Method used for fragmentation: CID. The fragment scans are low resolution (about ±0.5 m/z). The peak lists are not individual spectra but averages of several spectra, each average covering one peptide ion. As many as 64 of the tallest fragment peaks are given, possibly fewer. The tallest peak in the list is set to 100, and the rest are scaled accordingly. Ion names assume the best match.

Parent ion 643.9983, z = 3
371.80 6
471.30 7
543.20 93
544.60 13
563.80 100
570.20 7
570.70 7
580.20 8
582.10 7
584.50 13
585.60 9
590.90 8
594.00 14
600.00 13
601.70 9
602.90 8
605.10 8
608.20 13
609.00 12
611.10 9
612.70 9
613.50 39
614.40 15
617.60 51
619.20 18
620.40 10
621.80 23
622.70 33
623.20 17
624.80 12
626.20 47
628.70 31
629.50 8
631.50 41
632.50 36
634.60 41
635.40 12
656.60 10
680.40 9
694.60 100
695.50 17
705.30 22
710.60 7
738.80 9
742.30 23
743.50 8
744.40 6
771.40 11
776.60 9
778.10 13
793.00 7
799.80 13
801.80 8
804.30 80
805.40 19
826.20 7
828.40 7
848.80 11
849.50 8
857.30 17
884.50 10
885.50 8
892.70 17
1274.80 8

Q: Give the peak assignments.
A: 543.20 -> y_5; 884.50 -> y_8 +NNI; 563.80 -> y_10^2+ +LE; 613.50 -> y_11^2+ +V; 705.30 -> b_6; 804.30 -> b_7 +V; 892.70 -> b_16^2+; 628.70 -> b_11-H2O^2+; 694.60 -> b_12^2+ or y_12^2+; 799.80 -> y_14^2+ or b_14^2+; 857.30 -> y_15^2+ or b_15^2+; 805.40 -> b_7 M+1

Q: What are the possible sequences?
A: SEDPIYVLENNIPIDAK - 0.99

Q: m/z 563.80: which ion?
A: m/z 563.80 is due to y_10^2+, that is, the last 10 residues (LENNIPIDAK), charge 2+.

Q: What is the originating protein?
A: DNA polymerase delta catalytic subunit (pol3, P30316), residues 922 to 938.

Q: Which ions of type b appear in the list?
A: b6, b7 and b16.